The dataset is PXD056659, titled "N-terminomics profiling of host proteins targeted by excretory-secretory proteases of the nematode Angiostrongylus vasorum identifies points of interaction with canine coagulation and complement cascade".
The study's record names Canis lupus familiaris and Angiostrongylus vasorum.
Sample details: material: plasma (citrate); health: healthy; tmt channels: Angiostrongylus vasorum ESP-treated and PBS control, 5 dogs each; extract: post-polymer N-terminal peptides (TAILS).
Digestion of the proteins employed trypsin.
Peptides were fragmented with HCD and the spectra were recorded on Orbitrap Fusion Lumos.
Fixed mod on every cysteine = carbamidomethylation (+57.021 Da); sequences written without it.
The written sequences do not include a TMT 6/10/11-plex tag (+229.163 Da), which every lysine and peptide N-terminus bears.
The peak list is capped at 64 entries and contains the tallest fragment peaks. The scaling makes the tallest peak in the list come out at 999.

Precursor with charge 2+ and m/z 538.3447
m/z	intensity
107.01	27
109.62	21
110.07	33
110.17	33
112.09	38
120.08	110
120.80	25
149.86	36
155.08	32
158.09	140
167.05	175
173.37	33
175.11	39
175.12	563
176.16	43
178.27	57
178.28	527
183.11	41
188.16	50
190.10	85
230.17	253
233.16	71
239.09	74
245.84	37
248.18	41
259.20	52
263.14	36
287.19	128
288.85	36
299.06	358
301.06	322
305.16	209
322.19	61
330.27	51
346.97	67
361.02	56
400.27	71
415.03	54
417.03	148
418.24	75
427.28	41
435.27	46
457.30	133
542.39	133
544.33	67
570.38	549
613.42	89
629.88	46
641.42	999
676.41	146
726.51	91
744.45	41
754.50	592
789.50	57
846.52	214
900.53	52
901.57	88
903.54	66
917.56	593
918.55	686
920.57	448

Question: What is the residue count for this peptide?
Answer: Length: 8 residues.

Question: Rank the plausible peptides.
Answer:
#1 GLGLALFR (99%)

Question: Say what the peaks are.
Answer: 175.12 (y1) | 322.19 (y2) | 435.27 (y3) | 676.41 (y6) | 789.50 (y7) | 287.19 (b1) | 400.27 (b2) | 457.30 (b3) | 570.38 (b4) | 641.42 (b5) | 754.50 (b6) | 901.57 (b7) | 158.09 (y1-NH3) | 305.16 (y2-NH3) | 418.24 (y3-NH3) | 259.20 (a1) | 542.39 (a4) | 613.42 (a5) | 726.51 (a6) | 112.09 (imm R-NH3) | 120.08 (imm F) | 230.17 (intact tag)

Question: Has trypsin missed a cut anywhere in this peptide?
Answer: It has none.

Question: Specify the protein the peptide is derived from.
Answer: Paraoxonase (PON1, A0A8C0NUH5, Canis lupus), residues 11 to 18.

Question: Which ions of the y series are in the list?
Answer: y1, y2, y3, y6 and y7.

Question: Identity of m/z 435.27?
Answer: Ion y3 is the peak at m/z 435.27: the last 3 residues (LFR), charge 1+.